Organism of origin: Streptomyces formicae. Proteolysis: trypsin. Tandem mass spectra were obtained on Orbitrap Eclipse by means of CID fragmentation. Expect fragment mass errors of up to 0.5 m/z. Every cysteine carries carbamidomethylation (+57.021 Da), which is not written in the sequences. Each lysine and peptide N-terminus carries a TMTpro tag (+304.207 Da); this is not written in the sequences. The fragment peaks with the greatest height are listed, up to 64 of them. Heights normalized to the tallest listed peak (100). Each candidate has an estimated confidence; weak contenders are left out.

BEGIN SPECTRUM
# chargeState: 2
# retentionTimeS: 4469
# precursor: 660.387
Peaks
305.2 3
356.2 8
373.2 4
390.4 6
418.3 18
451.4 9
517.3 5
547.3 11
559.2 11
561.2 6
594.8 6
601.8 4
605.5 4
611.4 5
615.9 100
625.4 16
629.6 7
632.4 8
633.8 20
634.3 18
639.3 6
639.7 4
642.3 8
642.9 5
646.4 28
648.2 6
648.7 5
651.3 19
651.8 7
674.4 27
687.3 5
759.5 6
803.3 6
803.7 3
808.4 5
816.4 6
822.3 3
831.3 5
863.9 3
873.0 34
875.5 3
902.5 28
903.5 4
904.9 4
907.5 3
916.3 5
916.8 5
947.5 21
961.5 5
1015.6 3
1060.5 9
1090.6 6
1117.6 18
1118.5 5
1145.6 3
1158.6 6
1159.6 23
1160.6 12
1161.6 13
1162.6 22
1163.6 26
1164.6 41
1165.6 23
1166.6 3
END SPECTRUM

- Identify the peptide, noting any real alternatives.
  1. IVELGMPTR (confidence 99%)

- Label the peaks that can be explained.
  373.2 is y3, 561.2 is y5, 674.4 is y6, 902.5 is y8, 418.3 is b1, 517.3 is b2, 646.4 is b3, 759.5 is b4, 816.4 is b5, 947.5 is b6, 1145.6 is b8, 356.2 is y3-17, 390.4 is a1, 651.3 is p-18^2, 903.5 is y8 iso1

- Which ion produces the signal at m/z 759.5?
  m/z 759.5 is assigned as b4, that is, the first 4 residues (IVEL), charge 1+.

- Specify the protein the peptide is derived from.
  Transcriptional regulatory protein CutR (KY5_5991, A0A291QH18), residues 66 to 74 (other genes whose proteins hold it: 1).

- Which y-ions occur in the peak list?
  y3, y5, y6 and y8.

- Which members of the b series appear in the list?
  b1, b2, b3, b4, b5, b6 and b8.